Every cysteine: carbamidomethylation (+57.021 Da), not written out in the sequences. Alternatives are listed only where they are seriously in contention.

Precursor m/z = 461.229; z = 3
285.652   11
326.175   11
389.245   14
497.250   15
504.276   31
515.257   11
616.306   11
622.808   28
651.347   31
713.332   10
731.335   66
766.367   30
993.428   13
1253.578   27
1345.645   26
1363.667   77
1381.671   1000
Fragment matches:
389.245: y3 +KNK
504.276: y4 +D
651.347: y5 +F
326.175: y5^2+
766.367: y6 +D
622.808: y9^2+ +YK[hydroxyisobutyryl]T
515.257: b3 +HYK[hydroxyisobutyryl]
616.306: b4 +T
731.335: b5 +D
993.428: b7 +FD
497.250: b3-18
713.332: b5-18
1381.671: prec
Proposed peptide: HYK[hydroxyisobutyryl]TDFDKNK (prob. 90%)
Formula: C62H92N16O20; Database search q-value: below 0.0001; Taxon: Mus musculus; Measured neutral mass: 1380.665 Da; Stretches of unproven order: Y2-K3, K8-K10

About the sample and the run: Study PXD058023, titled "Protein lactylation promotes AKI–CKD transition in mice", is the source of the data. The origin of the sample is Mus musculus. The study asks whether protein lactylation drives the transition from acute kidney injury to chronic kidney disease in mice. Severe and moderate ischemic AKI models (35 or 25 min bilateral renal ischemia) were compared, and the lactylome of kidney tissue was profiled over time after injury. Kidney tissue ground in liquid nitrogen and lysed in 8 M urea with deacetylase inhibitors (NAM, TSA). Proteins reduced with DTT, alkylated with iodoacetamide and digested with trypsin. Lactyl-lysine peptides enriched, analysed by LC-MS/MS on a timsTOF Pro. Sample details: material: kidney. The sample was digested using trypsin. Acquisition was done on timsTOF Pro. Fragment peaks have been charge-reduced to 1+ wherever their charge could be determined.